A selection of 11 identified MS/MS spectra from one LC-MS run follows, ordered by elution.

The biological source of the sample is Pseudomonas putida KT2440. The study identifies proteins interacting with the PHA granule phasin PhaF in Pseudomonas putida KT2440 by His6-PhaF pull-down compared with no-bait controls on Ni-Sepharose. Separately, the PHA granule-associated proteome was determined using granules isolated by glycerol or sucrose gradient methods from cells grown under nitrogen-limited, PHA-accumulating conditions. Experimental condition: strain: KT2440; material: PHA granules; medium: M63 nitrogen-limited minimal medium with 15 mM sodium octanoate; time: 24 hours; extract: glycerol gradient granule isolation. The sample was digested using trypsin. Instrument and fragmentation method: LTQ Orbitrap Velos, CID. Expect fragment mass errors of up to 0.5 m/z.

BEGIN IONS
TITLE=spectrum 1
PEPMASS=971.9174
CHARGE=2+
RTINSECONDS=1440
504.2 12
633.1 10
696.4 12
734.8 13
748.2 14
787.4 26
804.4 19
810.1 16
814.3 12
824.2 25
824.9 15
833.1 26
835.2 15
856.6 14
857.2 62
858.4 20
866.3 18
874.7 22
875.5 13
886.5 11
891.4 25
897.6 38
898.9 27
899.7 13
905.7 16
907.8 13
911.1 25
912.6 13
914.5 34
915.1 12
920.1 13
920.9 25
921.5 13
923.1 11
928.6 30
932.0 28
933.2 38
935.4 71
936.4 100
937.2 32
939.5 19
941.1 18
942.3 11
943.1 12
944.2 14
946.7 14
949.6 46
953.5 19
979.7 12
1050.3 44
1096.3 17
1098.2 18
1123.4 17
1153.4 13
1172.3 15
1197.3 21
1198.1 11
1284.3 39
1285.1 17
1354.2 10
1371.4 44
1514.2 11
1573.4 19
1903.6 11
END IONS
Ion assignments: 504.2 is y4; 633.1 is y5; 748.2 is y6; 835.2 is y7; 1050.3 is y9; 1197.3 is y10; 1284.3 is y11; 1371.4 is y12; 1198.1 is y10 iso1; 1285.1 is y11 iso1
Top hit: VISASNSSM[+15.9949]TNSDEQSNR
ID confidence: 0.99
Alternatives: none close
Modified residues: oxidation on M9
Species: Pseudomonas putida
Precursor neutral mass: 1941.820 Da

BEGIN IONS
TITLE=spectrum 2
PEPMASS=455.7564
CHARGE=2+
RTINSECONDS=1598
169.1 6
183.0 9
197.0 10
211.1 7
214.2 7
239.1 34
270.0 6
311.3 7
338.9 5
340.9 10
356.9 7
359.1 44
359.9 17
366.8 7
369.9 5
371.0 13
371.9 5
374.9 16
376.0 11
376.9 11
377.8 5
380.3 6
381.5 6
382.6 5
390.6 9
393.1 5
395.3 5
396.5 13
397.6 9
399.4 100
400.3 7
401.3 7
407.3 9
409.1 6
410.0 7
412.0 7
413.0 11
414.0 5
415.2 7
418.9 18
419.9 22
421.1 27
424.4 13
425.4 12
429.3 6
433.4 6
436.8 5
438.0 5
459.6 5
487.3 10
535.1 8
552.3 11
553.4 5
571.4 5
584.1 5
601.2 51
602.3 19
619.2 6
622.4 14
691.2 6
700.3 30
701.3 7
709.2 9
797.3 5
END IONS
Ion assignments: 359.1 is y3; 487.3 is y4; 601.2 is y5; 700.3 is y6; 797.3 is y7; 399.4 is y7(2+); 211.1 is b2; 424.4 is b4; 552.3 is b5; 407.3 is b4-NH3; 535.1 is b5-NH3; 183.0 is a2; 553.4 is b5 iso1; 602.3 is y5 iso1; 701.3 is y6 iso1
Top hit: LPVNQPSR
ID confidence: 0.99
Alternatives: none close
Modified residues: none
Species: Pseudomonas putida
Precursor neutral mass: 909.498 Da

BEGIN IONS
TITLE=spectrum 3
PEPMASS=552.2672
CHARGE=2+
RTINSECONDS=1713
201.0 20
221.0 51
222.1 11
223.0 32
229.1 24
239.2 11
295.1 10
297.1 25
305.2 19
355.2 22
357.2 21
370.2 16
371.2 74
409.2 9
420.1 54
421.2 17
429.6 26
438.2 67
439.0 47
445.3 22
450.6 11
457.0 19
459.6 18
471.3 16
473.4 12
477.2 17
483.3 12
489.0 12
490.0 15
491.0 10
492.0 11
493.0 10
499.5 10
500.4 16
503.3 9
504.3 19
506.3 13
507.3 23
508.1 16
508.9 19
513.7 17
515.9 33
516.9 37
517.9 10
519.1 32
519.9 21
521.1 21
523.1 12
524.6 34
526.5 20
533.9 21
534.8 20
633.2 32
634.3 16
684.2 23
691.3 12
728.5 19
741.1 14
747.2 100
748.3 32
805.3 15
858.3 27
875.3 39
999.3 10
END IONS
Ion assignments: 305.2 is y3; 420.1 is y4; 519.1 is y5; 633.2 is y6; 747.2 is y7; 875.3 is y8; 438.2 is y8(2+); 229.1 is b2; 357.2 is b3; 471.3 is b4; 684.2 is b6; 201.0 is a2 or y2-NH3; 858.3 is y8-NH3 or a8; 421.2 is y4 iso1; 634.3 is y6 iso1; 748.3 is y7 iso1
Top hit: DLQNNVDSAK
ID confidence: 0.99
Alternatives: none close
Modified residues: none
Species: Pseudomonas putida
Precursor neutral mass: 1102.520 Da

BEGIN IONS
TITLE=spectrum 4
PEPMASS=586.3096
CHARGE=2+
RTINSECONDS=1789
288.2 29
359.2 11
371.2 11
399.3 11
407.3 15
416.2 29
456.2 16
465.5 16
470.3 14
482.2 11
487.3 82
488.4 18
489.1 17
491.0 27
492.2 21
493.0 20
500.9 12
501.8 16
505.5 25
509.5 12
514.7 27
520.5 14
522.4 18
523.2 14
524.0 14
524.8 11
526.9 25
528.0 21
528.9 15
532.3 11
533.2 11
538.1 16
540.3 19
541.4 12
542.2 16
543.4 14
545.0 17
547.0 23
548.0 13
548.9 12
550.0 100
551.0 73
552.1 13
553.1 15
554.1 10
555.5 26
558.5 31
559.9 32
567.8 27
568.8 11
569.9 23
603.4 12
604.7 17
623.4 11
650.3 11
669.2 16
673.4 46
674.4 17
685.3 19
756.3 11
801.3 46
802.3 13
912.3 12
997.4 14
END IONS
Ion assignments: 288.2 is y2; 416.2 is y3; 487.3 is y4; 673.4 is y6; 801.3 is y7; 500.9 is y9(2+); 371.2 is b4; 685.3 is b7; 756.3 is b8; 997.4 is b10; 470.3 is y4-NH3; 482.2 is b5-NH3; 488.4 is y4 iso1; 674.4 is y6 iso1; 802.3 is y7 iso1
Top hit: GNAQQSVAQIR
ID confidence: 0.99
Alternatives: none close
Modified residues: none
Species: Pseudomonas putida
Precursor neutral mass: 1170.605 Da

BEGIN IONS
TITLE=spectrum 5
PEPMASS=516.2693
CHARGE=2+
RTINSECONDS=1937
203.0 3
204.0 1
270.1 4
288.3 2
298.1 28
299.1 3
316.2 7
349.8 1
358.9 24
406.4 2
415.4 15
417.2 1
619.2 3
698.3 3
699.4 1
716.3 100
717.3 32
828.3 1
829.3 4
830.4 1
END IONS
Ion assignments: 204.0 is y2; 417.2 is y4; 619.2 is y6; 716.3 is y7; 358.9 is y7(2+); 829.3 is y8; 415.4 is y8(2+); 203.0 is b2; 316.2 is b3; 828.3 is b8; 698.3 is y7-H2O; 298.1 is b3-H2O; 717.3 is y7 iso1; 830.4 is y8 iso1
Top hit: DSLPTTNVGK
ID confidence: 0.99
Alternatives: none close
Modified residues: none
Species: Pseudomonas putida
Precursor neutral mass: 1030.524 Da

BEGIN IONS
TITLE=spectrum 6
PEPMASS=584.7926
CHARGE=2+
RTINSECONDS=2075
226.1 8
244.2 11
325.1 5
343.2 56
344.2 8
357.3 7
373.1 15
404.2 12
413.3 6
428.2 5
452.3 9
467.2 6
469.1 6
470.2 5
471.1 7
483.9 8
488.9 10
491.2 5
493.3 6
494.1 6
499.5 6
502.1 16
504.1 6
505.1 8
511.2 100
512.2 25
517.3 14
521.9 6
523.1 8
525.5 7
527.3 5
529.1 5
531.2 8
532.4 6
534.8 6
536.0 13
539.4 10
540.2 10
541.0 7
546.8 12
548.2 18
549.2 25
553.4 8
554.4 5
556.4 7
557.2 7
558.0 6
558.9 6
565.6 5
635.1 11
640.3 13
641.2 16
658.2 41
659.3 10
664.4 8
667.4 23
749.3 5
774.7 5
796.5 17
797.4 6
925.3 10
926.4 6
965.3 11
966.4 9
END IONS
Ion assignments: 511.2 is y5; 667.4 is y7; 796.5 is y8; 925.3 is y9; 244.2 is b2; 373.1 is b3; 502.1 is b4; 658.2 is b6; 965.3 is b9; 493.3 is y5-H2O; 226.1 is b2-H2O; 640.3 is b6-H2O; 641.2 is b6-NH3; 512.2 is y5 iso1; 659.3 is b6 iso1; 797.4 is y8 iso1; 926.4 is y9 iso1
Top hit: NEEEGVPPIGK
ID confidence: 0.99
Alternatives: none close
Modified residues: none
Species: Pseudomonas putida
Precursor neutral mass: 1167.571 Da

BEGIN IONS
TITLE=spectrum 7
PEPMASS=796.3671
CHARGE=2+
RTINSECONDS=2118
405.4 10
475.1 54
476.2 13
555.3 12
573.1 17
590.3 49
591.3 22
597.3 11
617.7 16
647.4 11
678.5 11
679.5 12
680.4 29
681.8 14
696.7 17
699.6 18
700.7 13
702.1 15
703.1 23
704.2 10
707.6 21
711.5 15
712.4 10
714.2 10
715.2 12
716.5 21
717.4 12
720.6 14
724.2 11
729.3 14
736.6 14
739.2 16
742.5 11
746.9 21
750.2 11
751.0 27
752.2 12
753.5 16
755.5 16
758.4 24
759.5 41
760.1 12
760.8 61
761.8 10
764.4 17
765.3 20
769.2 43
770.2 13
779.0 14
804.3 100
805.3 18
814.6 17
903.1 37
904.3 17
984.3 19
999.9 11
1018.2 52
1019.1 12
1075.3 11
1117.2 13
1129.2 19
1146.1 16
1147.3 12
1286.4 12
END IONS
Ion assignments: 475.1 is y4; 590.3 is y5; 703.1 is y6; 804.3 is y7; 903.1 is y8; 1018.2 is y9; 647.4 is y11(2+); 746.9 is y14(2+); 1117.2 is b11; 984.3 is b10-H2O; 476.2 is y4 iso1; 591.3 is y5 iso1; 704.2 is y6 iso1; 805.3 is y7 iso1; 904.3 is y8 iso1; 1019.1 is y9 iso1
Top hit: VAAGM[+15.9949]QDVTLDGQDR
ID confidence: 0.99
Alternatives: none close
Modified residues: oxidation on M5
Species: Pseudomonas putida
Precursor neutral mass: 1590.720 Da

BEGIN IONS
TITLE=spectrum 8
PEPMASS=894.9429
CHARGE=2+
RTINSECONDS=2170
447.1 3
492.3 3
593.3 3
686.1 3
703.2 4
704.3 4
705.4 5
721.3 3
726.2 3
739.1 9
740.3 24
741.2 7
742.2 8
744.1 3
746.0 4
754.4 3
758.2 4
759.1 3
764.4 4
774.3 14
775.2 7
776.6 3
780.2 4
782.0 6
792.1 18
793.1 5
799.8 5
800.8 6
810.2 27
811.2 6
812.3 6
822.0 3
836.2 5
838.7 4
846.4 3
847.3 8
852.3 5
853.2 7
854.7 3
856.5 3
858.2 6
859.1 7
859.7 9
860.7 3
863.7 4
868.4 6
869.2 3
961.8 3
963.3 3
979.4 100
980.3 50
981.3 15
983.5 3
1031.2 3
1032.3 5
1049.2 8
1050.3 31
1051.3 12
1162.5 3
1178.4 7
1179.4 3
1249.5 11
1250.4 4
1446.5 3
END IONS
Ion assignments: 740.3 is y7; 811.2 is y8; 979.4 is y10; 1050.3 is y11; 1178.4 is y12; 1249.5 is y13; 800.8 is y16(2+); 739.1 is b7; 810.2 is b8; 1049.2 is b11; 1446.5 is b15; 792.1 is b8-H2O; 1031.2 is b11-H2O; 741.2 is y7 iso1; 980.3 is y10 iso1; 1051.3 is y11 iso1; 1179.4 is y12 iso1; 1250.4 is y13 iso1
Top hit: TSSTYAQAPAAPVNSPAR
ID confidence: 0.90
Alternatives: none close
Modified residues: none
Species: Pseudomonas putida
Precursor neutral mass: 1787.871 Da

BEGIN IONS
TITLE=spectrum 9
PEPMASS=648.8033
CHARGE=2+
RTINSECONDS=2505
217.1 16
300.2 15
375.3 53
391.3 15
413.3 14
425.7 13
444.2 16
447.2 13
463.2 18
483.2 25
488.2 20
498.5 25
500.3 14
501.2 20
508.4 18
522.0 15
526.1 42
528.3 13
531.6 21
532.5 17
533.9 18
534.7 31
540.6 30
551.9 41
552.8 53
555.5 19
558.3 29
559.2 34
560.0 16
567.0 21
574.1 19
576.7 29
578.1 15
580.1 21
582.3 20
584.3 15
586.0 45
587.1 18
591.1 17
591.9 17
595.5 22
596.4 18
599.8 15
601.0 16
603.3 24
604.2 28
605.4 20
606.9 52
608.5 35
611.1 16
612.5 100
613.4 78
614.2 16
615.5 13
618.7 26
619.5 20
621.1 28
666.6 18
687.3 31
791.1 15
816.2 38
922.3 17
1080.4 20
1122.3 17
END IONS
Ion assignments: 375.3 is y3; 488.2 is y4; 559.2 is y5; 687.3 is y6; 816.2 is y7; 1080.4 is y9; 540.6 is y9(2+); 217.1 is b2; 922.3 is b8; 1122.3 is b10; 463.2 is b4-H2O; 560.0 is y5 iso1
Top hit: SETYEQALAER
ID confidence: 0.99
Alternatives: none close
Modified residues: none
Species: Pseudomonas putida
Precursor neutral mass: 1295.592 Da

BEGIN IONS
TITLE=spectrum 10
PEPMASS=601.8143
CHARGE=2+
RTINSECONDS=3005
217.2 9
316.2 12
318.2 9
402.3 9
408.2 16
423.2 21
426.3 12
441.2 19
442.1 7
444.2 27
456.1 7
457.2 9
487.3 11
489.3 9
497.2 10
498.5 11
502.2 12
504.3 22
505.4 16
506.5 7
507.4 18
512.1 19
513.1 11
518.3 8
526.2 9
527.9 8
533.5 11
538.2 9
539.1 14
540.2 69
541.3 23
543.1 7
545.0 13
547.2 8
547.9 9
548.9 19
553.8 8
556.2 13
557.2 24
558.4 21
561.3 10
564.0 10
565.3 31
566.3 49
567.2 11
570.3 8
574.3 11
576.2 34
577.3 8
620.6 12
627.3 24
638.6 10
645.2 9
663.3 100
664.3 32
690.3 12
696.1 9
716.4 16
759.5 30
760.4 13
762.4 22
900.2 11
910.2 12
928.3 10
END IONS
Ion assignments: 489.3 is y4; 576.2 is y5; 663.3 is y6; 762.4 is y7; 441.2 is b4; 540.2 is b5; 627.3 is b6; 442.1 is b4 iso1; 541.3 is b5 iso1; 577.3 is y5 iso1; 664.3 is y6 iso1
Top hit: [-17.0265]-QLSEVSSTIQK
ID confidence: 0.99
Alternatives: none close
Modified residues: cyclisation to pyroglutamate on the N-terminus
Species: Pseudomonas putida
Precursor neutral mass: 1201.614 Da

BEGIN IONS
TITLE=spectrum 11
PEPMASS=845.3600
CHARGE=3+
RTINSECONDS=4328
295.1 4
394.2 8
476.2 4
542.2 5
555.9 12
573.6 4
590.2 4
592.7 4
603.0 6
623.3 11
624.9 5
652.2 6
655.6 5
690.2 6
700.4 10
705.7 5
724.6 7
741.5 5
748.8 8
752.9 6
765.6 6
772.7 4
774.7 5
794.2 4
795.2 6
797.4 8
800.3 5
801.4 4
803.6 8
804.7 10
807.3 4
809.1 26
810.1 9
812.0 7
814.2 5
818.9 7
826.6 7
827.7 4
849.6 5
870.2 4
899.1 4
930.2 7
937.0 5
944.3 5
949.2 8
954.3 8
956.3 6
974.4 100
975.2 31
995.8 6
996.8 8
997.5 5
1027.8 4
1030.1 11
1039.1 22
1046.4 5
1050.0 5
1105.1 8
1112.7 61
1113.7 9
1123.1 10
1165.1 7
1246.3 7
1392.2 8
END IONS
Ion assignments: 807.3 is y6; 954.3 is y7; 623.3 is y10(2+); 812.0 is y13(2+); 974.4 is y16(2+); 1039.1 is y17(2+); 1112.7 is y18(2+); 797.4 is b6; 1030.1 is y17-H2O(2+); 700.4 is b12-H2O(2+)
Top hit: YM[+15.9949]FEPLDTEFGAYFMNYHSR
ID confidence: 0.90
Alternatives: none close
Modified residues: oxidation on M2
Species: Pseudomonas putida
Precursor neutral mass: 2533.058 Da